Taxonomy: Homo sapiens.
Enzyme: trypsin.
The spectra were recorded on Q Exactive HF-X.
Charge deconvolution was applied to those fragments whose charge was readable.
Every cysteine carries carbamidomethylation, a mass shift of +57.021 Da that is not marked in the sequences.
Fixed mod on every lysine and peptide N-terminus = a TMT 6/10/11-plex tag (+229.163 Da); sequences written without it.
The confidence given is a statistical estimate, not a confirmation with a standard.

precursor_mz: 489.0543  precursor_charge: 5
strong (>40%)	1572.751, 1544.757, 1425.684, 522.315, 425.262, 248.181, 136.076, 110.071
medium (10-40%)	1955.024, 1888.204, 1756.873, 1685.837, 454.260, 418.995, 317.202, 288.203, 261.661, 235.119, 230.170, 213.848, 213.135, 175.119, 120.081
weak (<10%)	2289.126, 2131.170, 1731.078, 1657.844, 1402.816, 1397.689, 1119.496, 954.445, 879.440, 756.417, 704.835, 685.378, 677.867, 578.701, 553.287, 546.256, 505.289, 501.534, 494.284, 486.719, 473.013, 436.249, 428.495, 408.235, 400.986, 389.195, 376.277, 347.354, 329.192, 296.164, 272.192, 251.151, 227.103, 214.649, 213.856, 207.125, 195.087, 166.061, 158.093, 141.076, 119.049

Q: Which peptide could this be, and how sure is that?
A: SHHGEHERPEFIAYPHLR (99%)

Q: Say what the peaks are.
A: 175.119 = y1, 288.203 = y2, 425.262 = y3, 213.135 = y3++, 522.315 = y4, 261.661 = y4++, 685.378 = y5, 756.417 = y6, 317.202 = b1, 454.260 = b2, 296.164 = b3++, 389.195 = b5++, 1425.684 = b10, 1572.751 = b11, 1685.837 = b12, 1756.873 = b13, 158.093 = y1-NH3, 408.235 = y3-NH3, 505.289 = y4-NH3, 436.249 = b2-H2O, 704.835 = b10-NH3++, 1397.689 = a10, 1544.757 = a11, 1657.844 = a12, 195.087 = HG internal, 207.125 = PH-CO internal, 227.103 = PE internal, 235.119 = PH internal, 251.151 = HL internal, 110.071 = H immonium, 120.081 = F immonium, 136.076 = Y immonium, 230.170 = whole tag

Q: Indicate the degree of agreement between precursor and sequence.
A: We calculate m/z 489.0543, so the error is 0.0 ppm.

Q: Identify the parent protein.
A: Cytochrome c oxidase subunit 6A1, mitochondrial (COX6A1, P12074), residues 61 to 78.